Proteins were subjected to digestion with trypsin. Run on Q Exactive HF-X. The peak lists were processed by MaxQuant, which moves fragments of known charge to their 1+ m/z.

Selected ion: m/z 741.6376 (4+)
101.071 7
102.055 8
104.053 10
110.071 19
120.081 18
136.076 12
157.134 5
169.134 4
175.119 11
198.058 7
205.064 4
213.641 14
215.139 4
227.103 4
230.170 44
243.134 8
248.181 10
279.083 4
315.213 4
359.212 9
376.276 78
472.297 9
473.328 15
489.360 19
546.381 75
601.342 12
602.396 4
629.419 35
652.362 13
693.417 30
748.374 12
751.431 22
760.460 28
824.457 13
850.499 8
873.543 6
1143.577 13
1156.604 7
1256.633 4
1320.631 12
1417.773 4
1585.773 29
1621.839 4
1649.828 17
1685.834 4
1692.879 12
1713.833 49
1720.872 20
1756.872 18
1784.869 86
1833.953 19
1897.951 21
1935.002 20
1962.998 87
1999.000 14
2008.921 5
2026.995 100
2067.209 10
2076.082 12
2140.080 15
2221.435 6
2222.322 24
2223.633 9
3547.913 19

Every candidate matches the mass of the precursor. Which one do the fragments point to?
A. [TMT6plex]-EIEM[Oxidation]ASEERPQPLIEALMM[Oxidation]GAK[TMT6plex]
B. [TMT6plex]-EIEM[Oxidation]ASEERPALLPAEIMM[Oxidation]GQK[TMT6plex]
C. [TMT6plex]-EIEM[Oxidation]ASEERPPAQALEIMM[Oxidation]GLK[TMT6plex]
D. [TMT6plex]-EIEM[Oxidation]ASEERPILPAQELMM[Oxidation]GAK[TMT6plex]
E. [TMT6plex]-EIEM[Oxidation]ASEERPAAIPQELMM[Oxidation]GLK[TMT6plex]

C
b and y ions that find a matching peak: 6 for A, 6 for B, 16 for C, 6 for D and 13 for E.

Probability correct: 98%
Assigned peaks: Q immonium = 101.071; E immonium = 102.055; M immonium = 104.053; int(M[Oxidation]G) = 205.064; int(IE-CO) = 215.139; tag ion = 230.170; int(IE) = 243.134; int(MM[Oxidation]) = 279.083; b1 = 359.212; y1 = 376.276; b2 = 472.297; y2 = 489.360; y3 = 546.381; b3 = 601.342; y4-CH4SO = 629.419; y4 = 693.417; b4 = 748.374; y5-CH4SO = 760.460; y5 = 824.457; y6-CH4SO = 873.543; b9-CH4SO = 1256.633; b9 = 1320.631; b12 = 1585.773; b13-CH4SO = 1649.828; a13 = 1685.834; b13 = 1713.833; b14-CH4SO = 1720.872; a14 = 1756.872; b14 = 1784.869; b15-CH4SO = 1833.953; b15 = 1897.951; b16-CH4SO = 1962.998; a16 = 1999.000; b16 = 2026.995; b17-CH4SO = 2076.082; b17 = 2140.080